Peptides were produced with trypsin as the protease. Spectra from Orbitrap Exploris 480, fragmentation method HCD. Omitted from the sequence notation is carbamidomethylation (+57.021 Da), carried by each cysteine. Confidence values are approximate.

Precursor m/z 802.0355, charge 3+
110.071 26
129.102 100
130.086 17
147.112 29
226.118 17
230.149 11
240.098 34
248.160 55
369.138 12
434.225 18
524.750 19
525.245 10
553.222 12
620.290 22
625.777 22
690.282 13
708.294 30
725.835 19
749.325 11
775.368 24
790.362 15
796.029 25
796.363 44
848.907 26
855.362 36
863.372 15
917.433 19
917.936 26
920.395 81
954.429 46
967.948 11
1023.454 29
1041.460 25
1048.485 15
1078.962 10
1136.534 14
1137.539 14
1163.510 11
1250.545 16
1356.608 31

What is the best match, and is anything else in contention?
(pyro)-QQETTHFVSLSDKGNEGEGETK
Posterior probability: 99%
Other possibilities: none in contention

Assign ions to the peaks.
y1 147.112, y2 248.160, y4 434.225, y6 620.290, y7 749.325, y8 863.372, y9 920.395, y10 1048.485, y10++ 524.750, y11 1163.510, y12 1250.545, y12++ 625.777, y14++ 725.835, y15++ 775.368, y16++ 848.907, y17++ 917.433, y18++ 967.948, b2 240.098, b3 369.138, b6 708.294, b7 855.362, b8 954.429, b9 1041.460, b12 1356.608, b20++ 1078.962, y1-H2O 129.102, y1-NH3 130.086, y2-H2O 230.149, b5-H2O 553.222, b6-H2O 690.282, b9-H2O 1023.454, b10-H2O 1136.534, prec-H2O+++ 796.029, prec-NH3+++ 796.363, imm(H) 110.071, y17++ isotope 917.936, b10-H2O isotope 1137.539

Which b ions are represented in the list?
b2, b3, b6, b7, b8, b9, b12 and b20.